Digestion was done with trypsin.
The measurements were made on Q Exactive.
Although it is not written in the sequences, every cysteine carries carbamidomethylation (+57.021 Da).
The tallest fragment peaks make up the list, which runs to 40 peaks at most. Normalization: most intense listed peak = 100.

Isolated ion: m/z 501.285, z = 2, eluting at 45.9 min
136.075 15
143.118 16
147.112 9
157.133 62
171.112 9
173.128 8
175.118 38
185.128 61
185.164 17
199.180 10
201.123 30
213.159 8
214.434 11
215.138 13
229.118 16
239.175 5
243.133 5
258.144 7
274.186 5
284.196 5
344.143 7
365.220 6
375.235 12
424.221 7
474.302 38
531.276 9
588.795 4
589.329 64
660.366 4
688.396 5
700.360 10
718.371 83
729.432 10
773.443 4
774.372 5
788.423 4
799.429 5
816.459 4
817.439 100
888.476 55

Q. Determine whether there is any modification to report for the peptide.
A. Negative.

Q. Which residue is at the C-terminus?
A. The residue is arginine (R).

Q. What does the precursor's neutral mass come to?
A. (m/z − 1.00728) × 2 = 1000.555 Da.

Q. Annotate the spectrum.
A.
| m/z | ion |
|---|---|
| 143.118 | internal AV-CO |
| 157.133 | a2+ |
| 171.112 | internal AV |
| 173.128 | internal VT-CO |
| 175.118 | y1+ |
| 185.128 | b2+ |
| 201.123 | internal VT |
| 229.118 | internal VE |
| 274.186 | y2+ |
| 284.196 | b3+ |
| 344.143 | internal VED |
| 375.235 | y3+ |
| 474.302 | y4+ |
| 589.329 | y5+ |
| 700.360 | y6-H2O+ |
| 718.371 | y6+ |
| 799.429 | y7-H2O+ |
| 817.439 | y7+ |
| 888.476 | y8+ |

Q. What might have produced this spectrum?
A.
1) LAVEDVTVR (0.99)

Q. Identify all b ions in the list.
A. b2 and b3.

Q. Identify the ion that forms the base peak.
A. At m/z 817.439 the ion is y7+, which denotes the last 7 residues (VEDVTVR), charge 1+.

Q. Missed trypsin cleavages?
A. No missed sites.